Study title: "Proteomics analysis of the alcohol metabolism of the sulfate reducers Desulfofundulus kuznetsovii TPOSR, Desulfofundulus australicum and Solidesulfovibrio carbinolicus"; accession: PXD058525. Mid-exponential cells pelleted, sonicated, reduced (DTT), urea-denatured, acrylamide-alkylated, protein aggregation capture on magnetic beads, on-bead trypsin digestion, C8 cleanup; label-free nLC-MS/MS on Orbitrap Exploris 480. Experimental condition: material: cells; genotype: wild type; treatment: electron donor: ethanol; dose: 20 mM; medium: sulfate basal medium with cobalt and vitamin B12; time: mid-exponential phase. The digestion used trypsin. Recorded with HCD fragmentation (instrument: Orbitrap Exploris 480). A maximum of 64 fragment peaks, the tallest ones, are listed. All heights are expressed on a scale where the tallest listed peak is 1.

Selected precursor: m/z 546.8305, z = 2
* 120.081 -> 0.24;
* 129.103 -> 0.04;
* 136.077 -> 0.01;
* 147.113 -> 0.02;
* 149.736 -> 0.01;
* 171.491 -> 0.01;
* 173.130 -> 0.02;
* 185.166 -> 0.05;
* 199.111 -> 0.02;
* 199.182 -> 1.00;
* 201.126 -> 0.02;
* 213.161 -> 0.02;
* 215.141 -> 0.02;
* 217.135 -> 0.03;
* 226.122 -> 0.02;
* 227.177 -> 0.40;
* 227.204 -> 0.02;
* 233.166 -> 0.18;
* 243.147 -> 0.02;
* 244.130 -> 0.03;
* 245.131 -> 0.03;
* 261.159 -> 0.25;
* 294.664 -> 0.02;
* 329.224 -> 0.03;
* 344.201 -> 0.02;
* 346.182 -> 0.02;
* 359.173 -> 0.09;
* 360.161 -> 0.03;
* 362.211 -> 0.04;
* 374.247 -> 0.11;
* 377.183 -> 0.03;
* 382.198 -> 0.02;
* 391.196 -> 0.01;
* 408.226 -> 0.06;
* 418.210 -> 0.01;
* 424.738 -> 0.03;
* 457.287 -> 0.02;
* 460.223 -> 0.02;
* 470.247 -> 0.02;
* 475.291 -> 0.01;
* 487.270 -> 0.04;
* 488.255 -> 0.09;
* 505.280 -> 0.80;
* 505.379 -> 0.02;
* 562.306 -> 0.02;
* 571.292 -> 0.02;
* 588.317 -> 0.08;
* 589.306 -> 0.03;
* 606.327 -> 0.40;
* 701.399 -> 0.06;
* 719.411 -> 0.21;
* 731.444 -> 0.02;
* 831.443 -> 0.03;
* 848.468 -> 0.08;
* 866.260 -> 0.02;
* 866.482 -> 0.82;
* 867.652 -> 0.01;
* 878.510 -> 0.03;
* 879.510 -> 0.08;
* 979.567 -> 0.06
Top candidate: LIFLTPFNK 0.99
PTMs: none; Molecular formula: C55H85N11O12; Monoisotopic mass: 1091.6379 Da; Matched intensity: 87%; Bonds covered: 8 of 8; Protein match: Radical SAM protein (C3Y92_18835, A0A4P6HPF7); Position in protein: 319-327
Assignments:
| m/z | ion |
|---|---|
| 120.081 | imm(F) |
| 129.103 | y1-18 |
| 147.113 | y1 |
| 199.182 | a2 |
| 215.141 | LT internal |
| 217.135 | PF-28 internal |
| 227.177 | b2 |
| 243.147 | y2-18 |
| 244.130 | y2-17 |
| 245.131 | PF internal |
| 261.159 | y2 |
| 294.664 | y5-18^2 |
| 344.201 | FLT-18 internal |
| 359.173 | PFN internal |
| 362.211 | FLT internal |
| 374.247 | b3 |
| 391.196 | y3-17 |
| 408.226 | y3 |
| 424.738 | y7-18^2 |
| 460.223 | TPFN internal |
| 475.291 | IFLT internal |
| 487.270 | y4-18 |
| 488.255 | y4-17 |
| 505.280 | y4 |
| 588.317 | y5-18 |
| 589.306 | y5-17 |
| 606.327 | y5 |
| 701.399 | y6-18 |
| 719.411 | y6 |
| 848.468 | y7-18 |
| 866.482 | y7 |
| 979.567 | y8 |